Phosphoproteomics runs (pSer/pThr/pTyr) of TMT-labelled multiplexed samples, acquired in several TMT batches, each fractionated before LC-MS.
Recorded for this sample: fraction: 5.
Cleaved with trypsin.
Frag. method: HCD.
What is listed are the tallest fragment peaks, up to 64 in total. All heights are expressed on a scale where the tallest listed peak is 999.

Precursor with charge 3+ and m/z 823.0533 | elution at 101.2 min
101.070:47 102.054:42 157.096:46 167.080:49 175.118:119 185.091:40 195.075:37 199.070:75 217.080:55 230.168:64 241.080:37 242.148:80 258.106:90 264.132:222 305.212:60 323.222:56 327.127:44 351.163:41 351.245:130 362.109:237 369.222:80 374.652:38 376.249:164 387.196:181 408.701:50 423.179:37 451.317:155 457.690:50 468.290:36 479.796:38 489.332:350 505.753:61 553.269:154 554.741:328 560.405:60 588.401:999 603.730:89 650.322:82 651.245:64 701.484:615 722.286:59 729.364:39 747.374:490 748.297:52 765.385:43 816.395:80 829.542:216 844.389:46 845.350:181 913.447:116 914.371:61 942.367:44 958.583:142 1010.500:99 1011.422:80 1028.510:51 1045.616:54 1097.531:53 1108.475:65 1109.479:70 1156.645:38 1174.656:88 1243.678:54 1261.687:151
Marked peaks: y1 +R (175.118), y3 +PD (387.196), y5 +PS(+79.97) (651.245), y6 +P (748.297), y6²⁺ (374.652), y7 +P (845.350), y7²⁺ (423.179), y10²⁺ +PPS(+79.97) (603.730), b1 +(+304.21)-A (376.249), b2 +L (489.332), b3 +V (588.401), b4 +I (701.484), b5 +Q (829.542), b6 +E (958.583), b7 +S (1045.616), b8 +E (1174.656), b9 +S (1261.687), y5-H3PO4 (553.269), y6-H3PO4 (650.322), y7-H3PO4 (747.374), y8-H3PO4 (914.371), y8-H3PO4²⁺ (457.690), y9-H3PO4 (1011.422), y10-H3PO4 (1108.475), y10-H3PO4²⁺ (554.741), b8-H2O (1156.645), b9-H2O (1243.678), a3 (560.405), int. SP-CO (157.096), int. SP-H2O (167.080), int. SP (185.091), int. ES-H2O (199.070), int. ES (217.080), int. IQ (242.148), int. QE (258.106), int. PPS(+79.97) (362.109), imm. Q (101.070), imm. E (102.054), intact tag (305.212), y10-H3PO4 isotope (1109.479)
Proposed sequence: (+304.21)-ALVIQESESPPS(+79.97)PPPS(+79.97)PDR [99%]
PTMs: a TMTpro tag on the N-terminus, phosphorylation on S12 and phosphorylation on S16
Calculated mass: 2466.1405 Da
Error: -1.0 ppm
Cleavages seen: 14 of 18
Order not fixed by the main ion series: P10-S12, P15-S16, P17-D18